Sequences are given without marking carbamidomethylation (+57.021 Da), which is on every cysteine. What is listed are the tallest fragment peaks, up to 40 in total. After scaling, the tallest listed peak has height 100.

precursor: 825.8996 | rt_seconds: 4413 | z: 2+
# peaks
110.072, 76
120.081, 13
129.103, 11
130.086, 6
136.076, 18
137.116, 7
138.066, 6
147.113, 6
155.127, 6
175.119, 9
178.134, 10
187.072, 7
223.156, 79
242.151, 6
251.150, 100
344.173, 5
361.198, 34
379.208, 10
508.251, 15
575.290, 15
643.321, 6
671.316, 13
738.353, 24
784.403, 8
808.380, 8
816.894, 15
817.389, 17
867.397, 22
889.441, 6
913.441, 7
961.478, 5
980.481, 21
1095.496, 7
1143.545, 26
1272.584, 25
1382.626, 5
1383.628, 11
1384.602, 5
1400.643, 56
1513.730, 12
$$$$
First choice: HLQEYIEYGQQSR (prob. 99%)
Calculated monoisotopic mass: 1649.7798 Da | Error: +2.9 ppm | Explained intensity: 85% | Bond coverage: 9 of 12 | Neutral mass: 1649.785 Da | Stretches of unproven order: G9-S12
Peak assignments:
251.15	b2+
223.16	a2+
110.07	imm H
1400.64	y11+
361.20	b3-H2O+
1143.55	y9+
1272.58	y10+
738.35	y6+
867.40	y7+
980.48	y8+
136.08	imm Y
817.39	parent-NH3++
816.89	parent-H2O++
508.25	b4+
575.29	y5+
671.32	b5+
1513.73	y12+
1383.63	y11-NH3+
379.21	b3+
175.12	y1+
784.40	b6+
913.44	b7+
242.15	int. LQ
643.32	a5+
1382.63	y11-H2O+

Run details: The origin of the sample is Homo sapiens. Recorded for this sample: material: formalin-fixed paraffin-embedded tumor tissue; clinical group: diffuse large B-cell lymphoma; mixed: patient tumor and super-SILAC cell line standard; extract: tryptic peptides, strong anion exchange fractionation. Fragmentation was done with HCD.